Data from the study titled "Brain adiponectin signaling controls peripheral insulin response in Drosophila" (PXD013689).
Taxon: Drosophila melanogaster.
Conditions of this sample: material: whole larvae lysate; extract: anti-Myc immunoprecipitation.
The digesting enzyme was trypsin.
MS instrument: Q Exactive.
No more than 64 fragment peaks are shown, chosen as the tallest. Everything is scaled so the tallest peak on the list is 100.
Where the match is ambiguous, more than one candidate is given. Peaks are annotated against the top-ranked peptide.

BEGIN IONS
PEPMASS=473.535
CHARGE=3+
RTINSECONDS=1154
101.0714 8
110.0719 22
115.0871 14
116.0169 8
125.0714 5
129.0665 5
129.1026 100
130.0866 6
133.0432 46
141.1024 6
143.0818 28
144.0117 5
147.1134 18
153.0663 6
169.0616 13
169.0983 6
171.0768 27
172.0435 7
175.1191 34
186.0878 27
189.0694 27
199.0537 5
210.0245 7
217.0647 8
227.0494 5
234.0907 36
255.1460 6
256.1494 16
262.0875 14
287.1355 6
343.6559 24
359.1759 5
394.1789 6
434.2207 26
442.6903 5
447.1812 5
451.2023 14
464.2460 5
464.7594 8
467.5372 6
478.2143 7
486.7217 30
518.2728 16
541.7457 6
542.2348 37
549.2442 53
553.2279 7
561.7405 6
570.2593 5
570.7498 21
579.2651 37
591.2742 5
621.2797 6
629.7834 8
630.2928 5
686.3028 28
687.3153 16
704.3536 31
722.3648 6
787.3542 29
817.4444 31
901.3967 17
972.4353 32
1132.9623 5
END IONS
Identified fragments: imm Q 101.0714; imm H 110.0719; a1 133.0432; y1 175.1191; internal-GQ 186.0878; a2 234.0907; b2 262.0875; internal-TGQ 287.1355; y5²⁺ 343.6559; y6²⁺ 394.1789; y3 434.2207; y7-NH3²⁺ 442.6903; y7²⁺ 451.2023; prec-H2O³⁺ 467.5372; y8-NH3²⁺ 478.2143; y8²⁺ 486.7217; y9-H2O²⁺ 541.7457; y9-NH3²⁺ 542.2348; y4 549.2442; y10-H2O²⁺ 570.2593; y10-NH3²⁺ 570.7498; y10²⁺ 579.2651; y11-NH3²⁺ 621.2797; y11²⁺ 629.7834; y5 686.3028; y6 787.3542; y7 901.3967; y8 972.4353
First choice: C(cam)TGQANTHDC(cam)VR, 0.99
Mods: carbamidomethylation on C1 and carbamidomethylation on C10 | Theoretical neutral mass: 1417.5827 Da | Matched intensity: 55% | Backbone bonds with an ion: 9 of 11 | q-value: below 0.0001 | Observed mass: 1417.583 Da | Residues the ladder does not order: G3-Q4, C10-V11